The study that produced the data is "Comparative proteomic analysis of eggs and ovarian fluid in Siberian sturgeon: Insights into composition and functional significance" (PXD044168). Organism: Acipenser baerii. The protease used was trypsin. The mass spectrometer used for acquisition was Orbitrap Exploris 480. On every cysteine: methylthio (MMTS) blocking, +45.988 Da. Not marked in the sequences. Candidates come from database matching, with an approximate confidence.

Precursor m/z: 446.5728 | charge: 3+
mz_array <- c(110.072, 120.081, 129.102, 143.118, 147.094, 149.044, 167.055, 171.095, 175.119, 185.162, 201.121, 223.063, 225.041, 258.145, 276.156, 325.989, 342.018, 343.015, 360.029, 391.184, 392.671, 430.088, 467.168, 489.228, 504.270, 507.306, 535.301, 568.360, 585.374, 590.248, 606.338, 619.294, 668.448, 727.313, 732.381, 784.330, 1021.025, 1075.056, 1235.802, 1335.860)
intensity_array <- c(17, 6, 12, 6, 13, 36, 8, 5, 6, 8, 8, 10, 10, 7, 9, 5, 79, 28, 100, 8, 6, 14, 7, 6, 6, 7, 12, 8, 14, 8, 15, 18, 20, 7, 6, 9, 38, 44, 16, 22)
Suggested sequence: IVHNAAIDIDEK, probability 99%
Elemental formula: C58H96N16O20
Precursor error: -1.6 ppm
Backbone bonds with an ion: 6 of 11
Order taken from the database: I1-A5, E11-K12
Fragment ions: 619.294 = y5; 110.072 = immonium H; 606.338 = b6; 129.102 = y1-18; 535.301 = b5; 276.156 = y2; 391.184 = y3; 258.145 = y2-18; 507.306 = a5; 504.270 = y4; 732.381 = y6